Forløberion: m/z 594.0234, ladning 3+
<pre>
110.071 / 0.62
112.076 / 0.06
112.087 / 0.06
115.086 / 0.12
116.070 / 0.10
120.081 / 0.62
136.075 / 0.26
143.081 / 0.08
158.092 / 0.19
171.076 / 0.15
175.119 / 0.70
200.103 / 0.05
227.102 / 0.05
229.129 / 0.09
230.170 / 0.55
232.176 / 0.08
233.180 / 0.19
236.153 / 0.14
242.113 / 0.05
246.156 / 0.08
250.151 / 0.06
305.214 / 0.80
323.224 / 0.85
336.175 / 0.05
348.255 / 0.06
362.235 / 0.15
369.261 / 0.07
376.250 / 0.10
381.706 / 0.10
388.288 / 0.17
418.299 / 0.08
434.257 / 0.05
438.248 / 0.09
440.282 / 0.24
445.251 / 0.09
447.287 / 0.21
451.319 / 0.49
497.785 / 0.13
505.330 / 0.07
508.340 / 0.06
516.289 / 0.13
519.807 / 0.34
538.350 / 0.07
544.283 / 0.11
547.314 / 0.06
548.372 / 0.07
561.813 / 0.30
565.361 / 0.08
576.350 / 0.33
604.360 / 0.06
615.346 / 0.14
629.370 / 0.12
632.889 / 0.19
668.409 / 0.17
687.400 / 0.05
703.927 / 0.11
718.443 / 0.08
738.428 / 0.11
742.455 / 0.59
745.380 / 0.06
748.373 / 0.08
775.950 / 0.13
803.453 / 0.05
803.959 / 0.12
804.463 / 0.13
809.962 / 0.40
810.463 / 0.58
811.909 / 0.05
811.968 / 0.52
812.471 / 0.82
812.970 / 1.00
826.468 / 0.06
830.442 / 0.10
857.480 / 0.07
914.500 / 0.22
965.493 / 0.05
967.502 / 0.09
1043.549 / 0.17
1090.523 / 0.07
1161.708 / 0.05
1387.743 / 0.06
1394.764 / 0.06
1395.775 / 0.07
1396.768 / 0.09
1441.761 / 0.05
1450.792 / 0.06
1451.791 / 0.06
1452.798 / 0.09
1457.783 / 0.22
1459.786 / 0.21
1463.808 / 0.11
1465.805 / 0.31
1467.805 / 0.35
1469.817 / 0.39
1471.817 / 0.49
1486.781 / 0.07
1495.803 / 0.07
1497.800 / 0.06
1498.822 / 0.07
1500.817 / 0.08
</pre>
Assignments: 175.119 y1 +R | 246.156 y2 +A | 445.251 y4 +AQ | 516.289 y5 +A | 629.370 y6 +I | 742.455 y7 +L | 857.480 y8 +D | 914.500 y9 +G | 1043.549 y10 +E | 369.261 b1++ +(tmtpro)-K(tmtpro) | 519.807 b4++ +EGD | 576.350 b5++ +L | 632.889 b6++ +I | 668.409 b7++ +A | 703.927 b8++ +A | 158.092 y1-NH3 | 229.129 y2-NH3 | 112.087 imm(R-NH3) | 305.214 cleaved tag
Putative IDs:
- (tmtpro)-K(tmtpro)EGDLIAAQAR (0.99)
Elemental formula: C65[13C]14H136N18[15N]4O23 | Theoretical neutral mass: 1779.0500 Da | Intensity explained: 24% | Cleavages seen: 10 of 10 | Neutral mass: 1779.048 Da | Stretches of unproven order: none

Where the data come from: Species sampled: Homo sapiens. Proteolysis was carried out with trypsin. Instrument: Orbitrap Exploris 480; fragmentation: HCD.